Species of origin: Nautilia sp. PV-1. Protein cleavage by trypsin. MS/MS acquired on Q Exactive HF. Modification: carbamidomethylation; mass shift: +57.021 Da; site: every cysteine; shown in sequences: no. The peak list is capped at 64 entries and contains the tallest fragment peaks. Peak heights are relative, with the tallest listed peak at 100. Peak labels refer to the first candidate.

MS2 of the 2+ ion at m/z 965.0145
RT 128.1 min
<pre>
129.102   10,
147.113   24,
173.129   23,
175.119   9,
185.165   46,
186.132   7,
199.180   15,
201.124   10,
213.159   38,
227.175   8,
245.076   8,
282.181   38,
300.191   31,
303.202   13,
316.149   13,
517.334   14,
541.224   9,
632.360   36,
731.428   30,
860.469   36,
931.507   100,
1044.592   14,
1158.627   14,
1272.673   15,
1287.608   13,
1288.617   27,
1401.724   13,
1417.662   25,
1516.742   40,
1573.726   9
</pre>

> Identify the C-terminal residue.
The residue is lysine (K).

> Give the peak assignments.
y9 at 931.507 | a2 at 185.165 | y14 at 1516.742 | b2 at 213.159 | b3-H2O at 282.181 | y8 at 860.469 | y6 at 632.360 | b3 at 300.191 | y7 at 731.428 | y1 at 147.113 | internal LS-CO at 173.129 | y12 at 1272.673 | y11 at 1158.627 | y10 at 1044.592 | y5 at 517.334 | internal SID at 316.149 | y13 at 1401.724 | y3 at 303.202 | internal LS at 201.124 | y1-H2O at 129.102 | internal DE at 245.076

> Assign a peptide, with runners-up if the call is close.
VLSIDENNIAEVDTLGVK, secure

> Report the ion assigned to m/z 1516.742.
m/z 1516.742 = y14; the last 14 residues (DENNIAEVDTLGVK), charge 1+.

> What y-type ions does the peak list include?
y1, y3, y5, y6, y7, y8, y9, y10, y11, y12, y13 and y14.